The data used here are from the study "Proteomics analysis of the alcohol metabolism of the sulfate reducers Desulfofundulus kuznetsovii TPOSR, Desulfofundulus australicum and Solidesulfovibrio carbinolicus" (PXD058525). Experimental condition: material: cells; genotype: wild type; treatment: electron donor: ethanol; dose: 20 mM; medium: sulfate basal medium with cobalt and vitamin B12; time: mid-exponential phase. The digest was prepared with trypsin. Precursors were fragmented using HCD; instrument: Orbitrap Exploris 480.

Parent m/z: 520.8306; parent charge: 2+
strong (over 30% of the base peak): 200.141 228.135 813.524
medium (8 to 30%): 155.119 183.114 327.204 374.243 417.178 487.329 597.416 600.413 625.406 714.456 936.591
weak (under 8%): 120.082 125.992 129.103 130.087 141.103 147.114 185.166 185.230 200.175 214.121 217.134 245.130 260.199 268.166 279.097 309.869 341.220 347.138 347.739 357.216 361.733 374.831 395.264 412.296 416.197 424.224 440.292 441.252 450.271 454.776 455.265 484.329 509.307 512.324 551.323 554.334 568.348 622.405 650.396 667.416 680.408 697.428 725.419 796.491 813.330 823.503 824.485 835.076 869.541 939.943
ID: NIVNLINLK (prob. 99%)
PTMs: none
Elemental formula: C47H85N13O13
Mass error: +7.4 ppm
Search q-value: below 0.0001
From protein: Acetylglutamate kinase (argB, A0A4P6HKF0)
Position in protein: 107-115
Peak identities: y(1) +K = 147.11 | y(2) +L = 260.20 | y(3) +N = 374.24 | y(4) +I = 487.33 | y(5) +L = 600.41 | y(6) +N = 714.46 | y(7) +V = 813.52 | b(2) +NI = 228.14 | b(3) +V = 327.20 | b(4) +N = 441.25 | b(5) +L = 554.33 | b(6) +I = 667.42 | y(1)-H2O = 129.10 | y(1)-NH3 = 130.09 | y(3)-NH3 = 357.22 | y(6)-NH3 = 697.43 | y(7)-NH3 = 796.49 | b(4)-NH3 = 424.22 | b(6)-NH3 = 650.40 | a(2) = 200.14 | parent-NH3(2+) = 512.32 | internal VN = 214.12 | internal NLI = 341.22 | internal IVNL = 440.29 | internal NLIN = 455.27